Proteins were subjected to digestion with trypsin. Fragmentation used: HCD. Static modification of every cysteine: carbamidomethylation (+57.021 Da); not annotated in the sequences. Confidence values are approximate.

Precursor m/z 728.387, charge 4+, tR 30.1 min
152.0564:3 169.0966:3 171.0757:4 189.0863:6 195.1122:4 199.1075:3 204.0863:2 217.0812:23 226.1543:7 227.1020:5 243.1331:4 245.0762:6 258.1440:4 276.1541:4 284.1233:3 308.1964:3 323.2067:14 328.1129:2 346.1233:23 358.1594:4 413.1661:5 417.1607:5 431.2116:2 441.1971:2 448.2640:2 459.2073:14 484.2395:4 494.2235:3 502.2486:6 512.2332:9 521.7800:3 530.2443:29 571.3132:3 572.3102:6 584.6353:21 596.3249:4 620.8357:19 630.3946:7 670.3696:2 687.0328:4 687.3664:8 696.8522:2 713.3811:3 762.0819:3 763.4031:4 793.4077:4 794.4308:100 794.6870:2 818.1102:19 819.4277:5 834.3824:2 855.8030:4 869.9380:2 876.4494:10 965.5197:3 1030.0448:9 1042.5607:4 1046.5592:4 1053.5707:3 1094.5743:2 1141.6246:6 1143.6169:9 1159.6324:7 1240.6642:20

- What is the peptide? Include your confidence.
  TDELAPPKPPLPEGEVPPPRPPPPEEK, probability 0.99

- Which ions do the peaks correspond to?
  276.15  y2
502.25  y4
793.41  y7
1143.62  y10
572.31  y10++
1240.66  y11
620.84  y11++
670.37  y12++
763.40  y14++
876.45  y16++
584.64  y16+++
1030.04  y19++
687.03  y19+++
762.08  y21+++
794.43  y22+++
818.11  y23+++
855.80  y24+++
217.08  b2
346.12  b3
459.21  b4
530.24  b5
1159.63  b11
258.14  y2-H2O
484.24  y4-H2O
328.11  b3-H2O
441.20  b4-H2O
512.23  b5-H2O
1141.62  b11-H2O
571.31  b11-H2O++
189.09  a2
431.21  a4
169.10  AP internal
195.11  PP internal
199.11  PE-CO internal
226.15  PK internal
227.10  PE internal
243.13  EL internal
245.08  DE internal
284.12  PEG internal
308.20  PPL internal
323.21  PPK internal
358.16  DEL internal
413.17  PEGE internal
448.26  PPPR internal
630.39  PPKPPL internal
687.37  y19+++ M+1

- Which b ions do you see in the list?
  b2, b3, b4, b5 and b11.

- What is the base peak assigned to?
  Ion: y22+++. m/z: 794.4308. Corresponds to the last 22 residues (PPKPPLPEGEVPPPRPPPPEEK), charge 3+.

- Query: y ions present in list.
  y2, y4, y7, y10, y11, y12, y14, y16, y19, y21, y22, y23 and y24.